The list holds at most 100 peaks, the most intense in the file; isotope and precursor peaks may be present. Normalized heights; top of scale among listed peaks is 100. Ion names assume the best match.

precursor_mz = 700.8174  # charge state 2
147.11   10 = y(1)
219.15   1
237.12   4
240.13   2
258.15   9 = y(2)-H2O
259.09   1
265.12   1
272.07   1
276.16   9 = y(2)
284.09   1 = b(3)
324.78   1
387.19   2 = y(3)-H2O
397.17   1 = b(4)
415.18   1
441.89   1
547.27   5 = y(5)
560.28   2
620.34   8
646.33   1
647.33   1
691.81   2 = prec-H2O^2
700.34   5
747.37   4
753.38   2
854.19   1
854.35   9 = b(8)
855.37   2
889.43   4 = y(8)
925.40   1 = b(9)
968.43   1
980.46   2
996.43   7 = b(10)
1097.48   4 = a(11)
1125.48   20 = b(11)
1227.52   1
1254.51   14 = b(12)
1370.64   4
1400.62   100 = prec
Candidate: DN[Ammonia-loss]ALDRADAAEEK
Conf.: 0.70

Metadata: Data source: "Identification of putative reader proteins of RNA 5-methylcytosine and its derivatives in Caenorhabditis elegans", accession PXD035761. The sample originates from Caenorhabditis elegans. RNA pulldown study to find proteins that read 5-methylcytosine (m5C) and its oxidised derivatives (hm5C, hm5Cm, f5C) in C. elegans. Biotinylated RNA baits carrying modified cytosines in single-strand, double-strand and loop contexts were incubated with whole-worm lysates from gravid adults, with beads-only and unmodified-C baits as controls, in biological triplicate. Conditions of this sample: material: whole worm lysate, RNA bait pulldown; time: gravid adult; medium: NGM plates with E. coli HB101. The enzyme used for digestion was trypsin. Which instrument? Q Exactive. The peak lists were processed by MaxQuant, which moves fragments of known charge to their 1+ m/z.